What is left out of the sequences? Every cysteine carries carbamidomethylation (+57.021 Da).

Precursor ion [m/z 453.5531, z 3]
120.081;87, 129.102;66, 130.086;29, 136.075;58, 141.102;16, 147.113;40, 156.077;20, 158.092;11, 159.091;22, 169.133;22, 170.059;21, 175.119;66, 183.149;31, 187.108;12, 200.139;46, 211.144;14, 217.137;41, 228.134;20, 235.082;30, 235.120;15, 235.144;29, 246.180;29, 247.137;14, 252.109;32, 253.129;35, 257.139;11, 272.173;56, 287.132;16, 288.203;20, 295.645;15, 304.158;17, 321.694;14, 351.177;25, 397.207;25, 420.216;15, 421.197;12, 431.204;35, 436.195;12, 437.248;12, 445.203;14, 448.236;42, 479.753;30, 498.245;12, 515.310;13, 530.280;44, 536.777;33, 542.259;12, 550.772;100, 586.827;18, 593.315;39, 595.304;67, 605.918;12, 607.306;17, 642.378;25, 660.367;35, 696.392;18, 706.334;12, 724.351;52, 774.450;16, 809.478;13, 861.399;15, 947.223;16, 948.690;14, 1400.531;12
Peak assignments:
y1 +R	175.12
y2 +I	288.20
y3 +C	448.24
y4 +F	595.30
y5 +E	724.35
y6 +H	861.40
y6^2+	431.20
b2 +NH	252.11
b3 +V	351.18
b4 +F	498.25
y1-17	158.09
y5-18	706.33
b2-17	235.08
imm F	120.08
Call: NHVFHEFCIR (prob. 0.99)
Theoretical neutral mass: 1357.6350 Da | Precursor error: +1.8 ppm | Share of listed intensity explained: 29% | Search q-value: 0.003 | Precursor neutral mass: 1357.637 Da | Cleavage: one end was not made by the enzyme | Residues whose order the peaks leave open: N1-H2

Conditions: The specimen is from Homo sapiens. Sample details: strain: HEK 293 Jump In T-REx; material: cells; genotype: overexpression of strep-HA-tagged SLC15A3; treatment: doxycycline induction; dose: 1 µg/mL doxycycline; time: 24 h induction; medium: high-glucose DMEM with 10% FBS; extract: StrepTactin affinity purification. Proteins were cut into peptides with trypsin. Precursors were fragmented using HCD; instrument: Q Exactive.